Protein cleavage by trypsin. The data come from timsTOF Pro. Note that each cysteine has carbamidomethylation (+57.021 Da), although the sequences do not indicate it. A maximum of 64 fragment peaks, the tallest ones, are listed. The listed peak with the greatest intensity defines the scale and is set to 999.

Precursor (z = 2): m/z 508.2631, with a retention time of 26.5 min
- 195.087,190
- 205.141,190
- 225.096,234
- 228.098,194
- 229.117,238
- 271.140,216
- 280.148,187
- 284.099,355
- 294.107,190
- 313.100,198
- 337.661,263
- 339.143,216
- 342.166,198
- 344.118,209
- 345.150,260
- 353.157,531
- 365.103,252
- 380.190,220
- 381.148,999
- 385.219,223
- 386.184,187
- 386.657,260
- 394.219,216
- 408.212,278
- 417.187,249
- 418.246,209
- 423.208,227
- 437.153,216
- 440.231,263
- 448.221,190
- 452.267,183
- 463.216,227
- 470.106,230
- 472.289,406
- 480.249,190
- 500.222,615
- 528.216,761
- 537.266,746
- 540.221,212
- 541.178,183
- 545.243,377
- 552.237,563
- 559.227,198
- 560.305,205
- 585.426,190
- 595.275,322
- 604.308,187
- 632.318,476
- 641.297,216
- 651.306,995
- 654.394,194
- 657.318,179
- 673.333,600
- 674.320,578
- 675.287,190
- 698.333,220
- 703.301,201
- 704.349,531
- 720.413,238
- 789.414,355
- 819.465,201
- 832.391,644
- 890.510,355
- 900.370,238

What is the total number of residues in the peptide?
9 residues long.

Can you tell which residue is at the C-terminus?
Lysine (K)

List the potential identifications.
1) VELHGDAFK - almost certain, 98%

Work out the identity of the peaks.
y(4) 480.249; y(5) +G 537.266; y(6) +H 674.320; y(6)²⁺ 337.661; b(2) +VE 229.117; b(6) 651.306; y(4)-NH3 463.216

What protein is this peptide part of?
Alpha-2-macroglobulin-like isoform X1 (LOC113058412, A0A6P6LBY7, Carassius auratus), residues 103 to 111 (other genes whose proteins hold it: 1).

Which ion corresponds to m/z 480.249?
m/z 480.249 = y(4); the last 4 residues (DAFK), charge 1+.

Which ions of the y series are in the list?
y4, y5 and y6.

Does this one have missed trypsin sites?
There are none.